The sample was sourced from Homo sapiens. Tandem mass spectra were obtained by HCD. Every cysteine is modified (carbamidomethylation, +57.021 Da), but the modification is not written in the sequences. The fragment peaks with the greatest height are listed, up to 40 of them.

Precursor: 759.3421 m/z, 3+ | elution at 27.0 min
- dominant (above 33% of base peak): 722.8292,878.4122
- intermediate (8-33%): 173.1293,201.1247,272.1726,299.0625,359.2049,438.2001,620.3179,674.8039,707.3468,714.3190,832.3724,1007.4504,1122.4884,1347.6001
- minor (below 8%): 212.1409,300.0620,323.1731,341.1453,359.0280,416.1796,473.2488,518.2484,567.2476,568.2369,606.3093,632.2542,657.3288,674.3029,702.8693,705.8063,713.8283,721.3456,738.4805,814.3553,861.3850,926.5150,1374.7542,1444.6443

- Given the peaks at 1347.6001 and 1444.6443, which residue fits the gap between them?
  The step is 97.0442; proline (P) has residue mass 97.0528 and matches it.

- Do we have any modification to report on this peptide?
  No, there is none to report.

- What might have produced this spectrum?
  TVSETANEPPQDEGNSFNSPR - 99%

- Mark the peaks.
  722.83 (y13++) | 878.41 (y8) | 173.13 (a2) | 438.20 (NEPP internal) | 1122.49 (y10) | 832.37 (b8) | 714.32 (y13-NH3++) | 201.12 (b2) | 272.17 (y2) | 1347.60 (y12) | 707.35 (y6) | 1007.45 (y9) | 359.20 (y3) | 620.32 (y5) | 473.25 (y4) | 713.83 (y13-H2O++) | 1444.64 (y13) | 814.36 (b8-H2O) | 861.39 (y8-NH3) | 674.30 (y12++) | 567.25 (PPQDE internal) | 323.17 (PPQ internal) | 341.15 (NEP internal) | 518.25 (b5) | 416.18 (ETAN internal)

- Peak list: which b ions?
  b2, b5 and b8.